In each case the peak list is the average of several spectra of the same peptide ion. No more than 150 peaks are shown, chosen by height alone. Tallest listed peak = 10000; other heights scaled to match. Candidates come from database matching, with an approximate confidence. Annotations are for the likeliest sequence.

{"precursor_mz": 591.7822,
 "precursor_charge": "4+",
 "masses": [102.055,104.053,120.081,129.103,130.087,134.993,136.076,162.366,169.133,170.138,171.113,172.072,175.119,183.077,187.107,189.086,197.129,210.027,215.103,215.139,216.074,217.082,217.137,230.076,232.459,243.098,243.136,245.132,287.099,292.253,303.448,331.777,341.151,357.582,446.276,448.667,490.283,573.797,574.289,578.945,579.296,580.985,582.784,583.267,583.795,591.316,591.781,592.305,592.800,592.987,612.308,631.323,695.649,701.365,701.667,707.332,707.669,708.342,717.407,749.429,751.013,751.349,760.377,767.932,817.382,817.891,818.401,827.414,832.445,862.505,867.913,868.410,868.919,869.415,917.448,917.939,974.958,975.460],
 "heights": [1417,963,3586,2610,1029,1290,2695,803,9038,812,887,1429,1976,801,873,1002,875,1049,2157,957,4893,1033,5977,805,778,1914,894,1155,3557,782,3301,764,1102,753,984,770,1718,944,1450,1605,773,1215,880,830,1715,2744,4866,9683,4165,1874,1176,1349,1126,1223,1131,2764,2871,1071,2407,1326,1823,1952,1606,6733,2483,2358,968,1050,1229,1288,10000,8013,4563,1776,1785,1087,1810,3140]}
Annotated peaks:
175.119,y1
490.283,y4
631.323,y10++
817.382,y13++
867.913,y14++
578.945,y14+++
917.448,y15++
974.958,y16++
707.332,y18+++
751.013,y19+++
245.132,b2
217.137,a2
591.781,precursor++++
287.099,GND internal
102.055,E immonium
104.053,M immonium
707.669,y18+++ 13C
751.349,y19+++ 13C
817.891,y13++ 13C
818.401,y13++ 13C2
868.410,y14++ 13C
868.919,y14++ 13C2
869.415,y14++ 13C3
917.939,y15++ 13C
975.460,y16++ 13C
Likeliest peptide: LMGNDVTDEQAKWRDDAIMR
Confidence in the match: 0.90
Elemental formula: C98H158N30O34S2
Intensity explained: 42%
Bonds covered: 9 of 19
Stretches of unproven order: G3-N4, D8-Q10, A11-D16, A17-M19

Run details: The sample was prepared from Escherichia coli. MS2 fragmentation method: HCD.